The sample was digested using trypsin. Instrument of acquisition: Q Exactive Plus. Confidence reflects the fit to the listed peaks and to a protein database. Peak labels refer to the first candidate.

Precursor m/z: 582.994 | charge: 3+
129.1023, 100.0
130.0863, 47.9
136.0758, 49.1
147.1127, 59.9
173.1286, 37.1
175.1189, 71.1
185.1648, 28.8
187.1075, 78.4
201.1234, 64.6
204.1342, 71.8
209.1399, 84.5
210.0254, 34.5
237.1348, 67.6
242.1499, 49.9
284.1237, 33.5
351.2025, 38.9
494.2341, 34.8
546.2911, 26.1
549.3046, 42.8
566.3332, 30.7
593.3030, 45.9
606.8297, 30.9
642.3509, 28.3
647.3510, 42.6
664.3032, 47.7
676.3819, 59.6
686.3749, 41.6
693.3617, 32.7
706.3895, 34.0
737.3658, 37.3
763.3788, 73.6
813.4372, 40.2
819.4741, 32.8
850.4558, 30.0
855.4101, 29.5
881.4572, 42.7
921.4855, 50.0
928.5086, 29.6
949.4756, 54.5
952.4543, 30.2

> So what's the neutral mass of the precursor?
1745.960 Da, obtained as 3 × (m/z − 1.00728).

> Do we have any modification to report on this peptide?
No, there is none to report.

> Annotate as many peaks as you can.
129.1023 (y1-H2O); 209.1399 (a2); 187.1075 (y2-NH3); 204.1342 (y2); 237.1348 (b2); 147.1127 (y1); 130.0863 (y1-NH3); 593.3030 (b5); 351.2025 (y3); 494.2341 (b4); 706.3895 (b6); 819.4741 (b7); 606.8297 (b10^2); 928.5086 (y8); 642.3509 (b11^2)

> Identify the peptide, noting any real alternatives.
HVEQVLLHQQALFGK (99%)

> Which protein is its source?
Lactotransferrin (LTF, A0AC11D3W3), residues 648 to 662 (other genes whose proteins hold it: 3).

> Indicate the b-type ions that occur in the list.
b2, b4, b5, b6, b7, b10 and b11.

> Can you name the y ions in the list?
y1, y2, y3 and y8.

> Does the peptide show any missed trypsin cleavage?
Missed cleavages: none.